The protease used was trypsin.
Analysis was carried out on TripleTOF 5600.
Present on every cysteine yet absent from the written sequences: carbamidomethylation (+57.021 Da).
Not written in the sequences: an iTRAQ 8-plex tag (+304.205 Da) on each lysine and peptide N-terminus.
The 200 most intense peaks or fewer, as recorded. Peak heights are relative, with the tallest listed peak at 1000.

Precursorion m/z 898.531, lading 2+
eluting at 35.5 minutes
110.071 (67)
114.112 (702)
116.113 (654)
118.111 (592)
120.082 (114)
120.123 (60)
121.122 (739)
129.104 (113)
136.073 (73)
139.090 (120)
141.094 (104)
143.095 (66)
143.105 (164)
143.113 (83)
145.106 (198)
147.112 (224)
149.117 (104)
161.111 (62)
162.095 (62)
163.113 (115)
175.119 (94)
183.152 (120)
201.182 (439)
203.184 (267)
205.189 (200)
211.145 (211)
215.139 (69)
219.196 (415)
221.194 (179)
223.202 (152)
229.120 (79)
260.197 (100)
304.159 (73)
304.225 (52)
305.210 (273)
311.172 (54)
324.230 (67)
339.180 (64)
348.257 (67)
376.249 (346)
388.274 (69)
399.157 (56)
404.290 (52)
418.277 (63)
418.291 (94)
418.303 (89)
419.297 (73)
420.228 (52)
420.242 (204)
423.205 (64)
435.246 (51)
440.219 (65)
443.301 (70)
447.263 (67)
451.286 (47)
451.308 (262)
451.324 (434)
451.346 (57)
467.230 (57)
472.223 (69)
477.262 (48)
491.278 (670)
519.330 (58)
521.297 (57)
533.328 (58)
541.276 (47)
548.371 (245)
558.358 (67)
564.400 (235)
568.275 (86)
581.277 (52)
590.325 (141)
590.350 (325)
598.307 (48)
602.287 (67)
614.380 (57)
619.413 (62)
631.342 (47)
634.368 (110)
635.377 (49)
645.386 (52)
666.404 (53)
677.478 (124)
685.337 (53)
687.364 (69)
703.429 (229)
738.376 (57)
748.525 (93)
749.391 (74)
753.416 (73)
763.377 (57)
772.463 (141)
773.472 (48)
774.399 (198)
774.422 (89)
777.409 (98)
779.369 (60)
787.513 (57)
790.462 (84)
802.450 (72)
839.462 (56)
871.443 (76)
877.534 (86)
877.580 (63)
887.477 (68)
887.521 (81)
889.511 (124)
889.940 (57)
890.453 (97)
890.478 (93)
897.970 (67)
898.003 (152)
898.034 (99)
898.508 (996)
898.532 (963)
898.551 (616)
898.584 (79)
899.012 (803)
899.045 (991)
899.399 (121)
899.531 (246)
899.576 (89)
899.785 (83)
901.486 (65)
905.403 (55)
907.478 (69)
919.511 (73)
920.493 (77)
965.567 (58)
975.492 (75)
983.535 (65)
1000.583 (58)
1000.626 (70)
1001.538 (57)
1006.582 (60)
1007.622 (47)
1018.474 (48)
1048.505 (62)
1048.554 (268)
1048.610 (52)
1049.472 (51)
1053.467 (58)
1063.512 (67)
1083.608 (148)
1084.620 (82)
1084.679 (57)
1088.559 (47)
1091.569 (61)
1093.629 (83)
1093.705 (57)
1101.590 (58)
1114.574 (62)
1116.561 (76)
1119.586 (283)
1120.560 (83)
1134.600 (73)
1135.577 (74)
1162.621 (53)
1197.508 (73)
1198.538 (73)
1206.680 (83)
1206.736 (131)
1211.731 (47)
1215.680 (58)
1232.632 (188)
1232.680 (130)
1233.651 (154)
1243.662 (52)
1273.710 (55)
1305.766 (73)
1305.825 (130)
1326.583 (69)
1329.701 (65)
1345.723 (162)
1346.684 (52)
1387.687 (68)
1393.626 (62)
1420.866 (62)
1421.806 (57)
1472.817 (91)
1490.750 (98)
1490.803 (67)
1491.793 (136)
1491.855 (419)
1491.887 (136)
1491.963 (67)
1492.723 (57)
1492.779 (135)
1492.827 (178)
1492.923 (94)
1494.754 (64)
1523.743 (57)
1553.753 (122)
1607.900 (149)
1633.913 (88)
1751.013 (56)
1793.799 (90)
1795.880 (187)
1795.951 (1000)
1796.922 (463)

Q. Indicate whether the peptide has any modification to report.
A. No modifications to list.

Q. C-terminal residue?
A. Lysine (K)

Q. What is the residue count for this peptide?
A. It contains 11 residues.

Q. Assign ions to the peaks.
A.
ion	m/z
tag reporter	114.112
tag reporter	116.113
tag reporter	118.111
tag reporter	120.123
tag reporter	121.122
a1	348.257
b1	376.249
y1	451.324
b2	491.278
y2	564.400
b3	590.350
y3	677.478
b4	703.429
y4	748.525
b5-H2O	772.463
b5-H2O 13C	773.472
b5	790.462
y5	877.580
prec++	898.532
b6-H2O	901.486
b6	919.511
b7	1048.554
y7	1093.629
b8-H2O	1101.590
b8	1119.586
y8	1206.736
b9	1232.680

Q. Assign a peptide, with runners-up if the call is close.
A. ADVLSEEAILK [99%]

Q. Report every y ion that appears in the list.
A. y1, y2, y3, y4, y5, y7 and y8.

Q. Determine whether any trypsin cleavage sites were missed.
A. None present.

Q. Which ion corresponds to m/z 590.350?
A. m/z 590.350 represents b3, namely the first 3 residues (ADV), charge 1+.

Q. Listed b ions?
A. b1, b2, b3, b4, b5, b6, b7, b8 and b9.